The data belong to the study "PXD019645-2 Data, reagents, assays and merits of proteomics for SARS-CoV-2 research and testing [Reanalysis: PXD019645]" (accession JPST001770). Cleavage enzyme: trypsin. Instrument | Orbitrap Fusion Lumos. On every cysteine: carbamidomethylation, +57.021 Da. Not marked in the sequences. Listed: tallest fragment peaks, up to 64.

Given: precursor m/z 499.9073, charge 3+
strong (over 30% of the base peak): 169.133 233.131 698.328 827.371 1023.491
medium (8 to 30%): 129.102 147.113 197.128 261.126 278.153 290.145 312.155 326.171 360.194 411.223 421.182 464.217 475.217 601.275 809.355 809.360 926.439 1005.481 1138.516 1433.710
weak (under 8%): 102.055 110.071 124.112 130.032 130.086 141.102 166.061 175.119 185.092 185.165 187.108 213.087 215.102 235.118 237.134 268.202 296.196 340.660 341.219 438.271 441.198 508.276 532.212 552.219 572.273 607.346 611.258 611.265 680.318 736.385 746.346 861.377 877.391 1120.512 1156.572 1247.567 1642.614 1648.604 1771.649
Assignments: y1 = 147.11; y2 = 278.15; y4 = 464.22; y5 = 601.28; y6 = 698.33; y7 = 827.37; y8 = 926.44; y9 = 1023.49; y10 = 1138.52; b2 = 261.13; b3 = 360.19; b4 = 475.22; b5 = 572.27; y1-H2O = 129.10; y1-NH3 = 130.09; y6-H2O = 680.32; y6-H2O++ = 340.66; y7-H2O = 809.36; y9-H2O = 1005.48; y10-H2O = 1120.51; b2-CH4SO = 197.13; b3-CH4SO = 296.20; b4-CH4SO = 411.22; b5-CH4SO = 508.28; b6-CH4SO = 607.35; b7-CH4SO = 736.39; a2 = 233.13; DP-CO internal = 185.09; VD-CO internal = 187.11; DP internal = 213.09; VD internal = 215.10; PH internal = 235.12; VDP internal = 312.16; PVE internal = 326.17; EPHG internal = 421.18; DPVE internal = 441.20; PHGEM internal = 552.22; Imm-E = 102.06; Imm-H = 110.07
Plausible peptides:
1. M(ox)IVDPVEPHGEMK 0.99
Precursor error: -0.2 ppm
Intensity explained: 80%
Cleavages seen: 10 of 12
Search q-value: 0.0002
Neutral mass: 1496.700 Da
Stretches of unproven order: M1-I2, G10-E11